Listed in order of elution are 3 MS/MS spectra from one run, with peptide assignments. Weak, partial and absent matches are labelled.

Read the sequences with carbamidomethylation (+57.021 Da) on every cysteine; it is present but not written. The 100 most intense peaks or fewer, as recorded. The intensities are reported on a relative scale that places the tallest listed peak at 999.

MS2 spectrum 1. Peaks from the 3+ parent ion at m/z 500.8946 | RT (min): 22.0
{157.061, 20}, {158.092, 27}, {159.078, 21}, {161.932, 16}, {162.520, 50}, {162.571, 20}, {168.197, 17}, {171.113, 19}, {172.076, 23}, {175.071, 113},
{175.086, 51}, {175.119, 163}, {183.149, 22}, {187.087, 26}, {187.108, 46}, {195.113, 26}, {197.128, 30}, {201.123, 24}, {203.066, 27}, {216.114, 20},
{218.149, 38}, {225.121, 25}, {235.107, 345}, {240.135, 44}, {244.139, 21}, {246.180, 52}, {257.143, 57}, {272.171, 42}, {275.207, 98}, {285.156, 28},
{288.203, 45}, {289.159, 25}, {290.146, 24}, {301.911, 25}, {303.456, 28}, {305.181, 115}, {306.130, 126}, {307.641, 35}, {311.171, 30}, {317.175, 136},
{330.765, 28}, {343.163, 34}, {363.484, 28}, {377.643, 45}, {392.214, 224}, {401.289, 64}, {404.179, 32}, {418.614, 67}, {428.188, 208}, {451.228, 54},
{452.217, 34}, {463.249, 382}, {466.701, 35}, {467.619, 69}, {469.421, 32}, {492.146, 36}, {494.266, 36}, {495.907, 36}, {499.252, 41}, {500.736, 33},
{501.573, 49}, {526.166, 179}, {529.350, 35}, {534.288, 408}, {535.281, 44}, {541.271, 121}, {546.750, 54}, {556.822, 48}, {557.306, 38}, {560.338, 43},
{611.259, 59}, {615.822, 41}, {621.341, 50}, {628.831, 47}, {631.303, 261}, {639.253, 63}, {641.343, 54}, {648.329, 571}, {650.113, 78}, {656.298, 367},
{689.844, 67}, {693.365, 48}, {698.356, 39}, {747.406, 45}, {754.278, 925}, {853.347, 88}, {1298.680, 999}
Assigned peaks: 218.149 = y2 +AK, 305.181 = y3 +S, 392.214 = y4 +S, 463.249 = y5 +A, 534.288 = y6 +A, 648.329 = y7 +N, 747.406 = y8 +V, 244.139 = b2 +SR, 526.166 = b4 +S(+79.97)D, 639.253 = b5 +I, 754.278 = b6 +D, 377.643 = b6++, 853.347 = b7 +V, 201.123 = y2-NH3, 631.303 = y7-NH3, 428.188 = b4-H3PO4, 541.271 = b5-H3PO4, 656.298 = b6-H3PO4, 611.259 = a5, 157.061 = int. SS-H2O, 159.078 = int. AS, 175.071 = int. SS, 285.156 = int. VNA
Peptide matches:
#1 SRS(+79.97)DIDVNAASSAK, probability 80%
#2 S(+79.97)RSDIDVNAASSAK, probability 20%

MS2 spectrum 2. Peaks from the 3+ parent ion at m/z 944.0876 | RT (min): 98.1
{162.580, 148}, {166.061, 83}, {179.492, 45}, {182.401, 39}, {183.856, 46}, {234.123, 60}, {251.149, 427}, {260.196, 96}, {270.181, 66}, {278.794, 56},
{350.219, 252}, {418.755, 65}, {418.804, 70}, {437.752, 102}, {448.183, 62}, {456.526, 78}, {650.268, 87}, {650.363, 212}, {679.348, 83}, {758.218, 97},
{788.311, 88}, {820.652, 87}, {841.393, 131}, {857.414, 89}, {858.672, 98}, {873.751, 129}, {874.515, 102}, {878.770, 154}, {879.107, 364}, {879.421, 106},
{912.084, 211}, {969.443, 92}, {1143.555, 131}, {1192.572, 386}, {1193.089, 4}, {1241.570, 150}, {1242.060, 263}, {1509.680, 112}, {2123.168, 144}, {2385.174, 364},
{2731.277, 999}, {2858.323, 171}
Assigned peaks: 260.196 = y2 +LK, 437.752 = y7++, 251.149 = b2 +IH, 350.219 = b3 +V, 679.348 = y12-H3PO4++, 1241.570 = y22-H3PO4++
Peptide matches:
#1 IHVSDQELQSAS(+79.97)AS(+79.97)IDDSRLEELK, probability 15%
#2 IHVSDQELQS(+79.97)ASAS(+79.97)IDDSRLEELK, probability 15%
#3 IHVS(+79.97)DQELQSASAS(+79.97)IDDSRLEELK, probability 10%
#4 IHVSDQELQSAS(+79.97)ASIDDS(+79.97)RLEELK, probability 5%

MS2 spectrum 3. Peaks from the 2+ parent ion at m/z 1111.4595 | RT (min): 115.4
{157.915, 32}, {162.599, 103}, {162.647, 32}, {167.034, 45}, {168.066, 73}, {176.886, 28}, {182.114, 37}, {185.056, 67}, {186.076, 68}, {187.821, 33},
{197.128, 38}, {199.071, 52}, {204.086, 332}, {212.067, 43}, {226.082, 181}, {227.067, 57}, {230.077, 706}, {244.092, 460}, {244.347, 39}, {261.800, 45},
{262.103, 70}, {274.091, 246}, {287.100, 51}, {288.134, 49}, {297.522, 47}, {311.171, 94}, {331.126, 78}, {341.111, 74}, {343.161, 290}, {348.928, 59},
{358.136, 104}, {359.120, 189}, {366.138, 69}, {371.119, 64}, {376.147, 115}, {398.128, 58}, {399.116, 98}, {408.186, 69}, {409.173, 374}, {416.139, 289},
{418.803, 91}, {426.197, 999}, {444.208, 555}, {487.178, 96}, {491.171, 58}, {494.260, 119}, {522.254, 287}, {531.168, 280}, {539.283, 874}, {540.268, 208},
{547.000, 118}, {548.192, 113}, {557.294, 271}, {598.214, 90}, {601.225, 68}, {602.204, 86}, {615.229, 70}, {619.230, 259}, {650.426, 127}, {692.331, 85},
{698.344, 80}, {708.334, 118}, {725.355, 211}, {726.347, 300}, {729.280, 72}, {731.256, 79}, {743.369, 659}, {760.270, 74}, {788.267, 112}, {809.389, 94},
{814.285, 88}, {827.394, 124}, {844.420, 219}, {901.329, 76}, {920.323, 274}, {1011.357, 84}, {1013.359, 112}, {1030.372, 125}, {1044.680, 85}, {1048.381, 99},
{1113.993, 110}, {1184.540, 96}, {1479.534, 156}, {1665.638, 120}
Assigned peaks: 262.103 = y2 +EN, 376.147 = y3 +N, 491.171 = y4 +D, 548.192 = y5 +G, 619.230 = y6 +A, 920.323 = y9 +GDE, 1048.381 = y10 +Q, 1479.534 = y14, 1665.638 = y15 +W, 230.077 = b2 +DN, 343.161 = b3 +L, 444.208 = b4 +T, 557.294 = b5 +L, 743.369 = b6 +W, 844.420 = b7 +T, 244.092 = y2-H2O, 358.136 = y3-H2O, 359.120 = y3-NH3, 531.168 = y5-NH3, 601.225 = y6-H2O, 602.204 = y6-NH3, 731.256 = y7-NH3, 1030.372 = y10-H2O, 212.067 = b2-H2O, 426.197 = b4-H2O, 539.283 = b5-H2O, 540.268 = b5-NH3, 725.355 = b6-H2O, 726.347 = b6-NH3, 827.394 = b7-NH3, 287.100 = int. GDN, 288.134 = int. WT, 331.126 = int. SEN, 416.139 = int. GDNE
Peptide matches:
#1 DNLTLWTSENQGDEAGDNEN, probability 99%

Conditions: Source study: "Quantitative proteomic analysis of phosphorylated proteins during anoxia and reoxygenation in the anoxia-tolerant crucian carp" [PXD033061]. Origin (species): Carassius carassius. Experimental condition: material: brain; extract: phosphopeptides (TiO2 enrichment). Proteolysis: trypsin. The data come from Q Exactive.